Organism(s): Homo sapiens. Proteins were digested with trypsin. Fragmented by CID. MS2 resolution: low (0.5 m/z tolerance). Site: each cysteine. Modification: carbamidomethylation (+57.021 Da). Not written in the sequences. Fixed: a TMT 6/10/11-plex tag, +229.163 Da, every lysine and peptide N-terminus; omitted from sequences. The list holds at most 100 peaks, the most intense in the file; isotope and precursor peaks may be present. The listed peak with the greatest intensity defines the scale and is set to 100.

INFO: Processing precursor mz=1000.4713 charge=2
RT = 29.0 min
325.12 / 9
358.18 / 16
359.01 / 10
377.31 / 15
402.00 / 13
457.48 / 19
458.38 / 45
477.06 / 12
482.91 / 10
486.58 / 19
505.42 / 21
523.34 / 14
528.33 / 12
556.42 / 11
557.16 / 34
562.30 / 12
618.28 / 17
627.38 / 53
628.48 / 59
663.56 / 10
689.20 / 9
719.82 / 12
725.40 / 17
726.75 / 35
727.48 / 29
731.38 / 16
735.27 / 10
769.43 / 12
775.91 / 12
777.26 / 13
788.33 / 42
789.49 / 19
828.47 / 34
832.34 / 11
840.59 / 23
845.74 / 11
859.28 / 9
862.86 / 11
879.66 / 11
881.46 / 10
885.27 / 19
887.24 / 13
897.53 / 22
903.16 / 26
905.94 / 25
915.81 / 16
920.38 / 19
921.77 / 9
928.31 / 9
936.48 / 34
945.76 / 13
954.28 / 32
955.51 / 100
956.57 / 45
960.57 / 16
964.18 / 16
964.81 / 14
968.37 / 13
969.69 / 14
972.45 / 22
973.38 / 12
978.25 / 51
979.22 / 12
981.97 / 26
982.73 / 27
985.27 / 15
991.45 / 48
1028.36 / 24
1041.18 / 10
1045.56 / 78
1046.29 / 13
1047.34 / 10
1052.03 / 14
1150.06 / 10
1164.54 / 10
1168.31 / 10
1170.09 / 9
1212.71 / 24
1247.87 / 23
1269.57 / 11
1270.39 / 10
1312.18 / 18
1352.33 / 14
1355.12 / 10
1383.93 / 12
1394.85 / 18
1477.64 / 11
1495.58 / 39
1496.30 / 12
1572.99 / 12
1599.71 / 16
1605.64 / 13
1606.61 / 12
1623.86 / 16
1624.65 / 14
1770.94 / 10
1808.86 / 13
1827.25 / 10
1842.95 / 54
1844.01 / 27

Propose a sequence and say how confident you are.
FQTFSDQEGLGCPER - 99%

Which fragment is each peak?
377.31 -> b1, 505.42 -> b2, 523.34 -> y9^2+, 618.28 -> y5, 725.40 -> a4, 731.38 -> y6, 788.33 -> y7, 789.49 -> y7 13C, 840.59 -> b5, 955.51 -> b6, 956.57 -> b6 13C, 991.45 -> parent-H2O^2+, 1045.56 -> y9, 1212.71 -> b8, 1269.57 -> b9, 1270.39 -> b9 13C, 1394.85 -> y12, 1477.64 -> y13-H2O, 1495.58 -> y13, 1599.71 -> b12, 1623.86 -> y14, 1808.86 -> b14-NH3

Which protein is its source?
Centrosomal protein of 72 kDa (CEP72, Q9P209), residues 342 to 356.

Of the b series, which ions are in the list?
b1, b2, b5, b6, b8, b9 and b12.

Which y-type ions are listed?
y5, y6, y7, y9, y12, y13 and y14.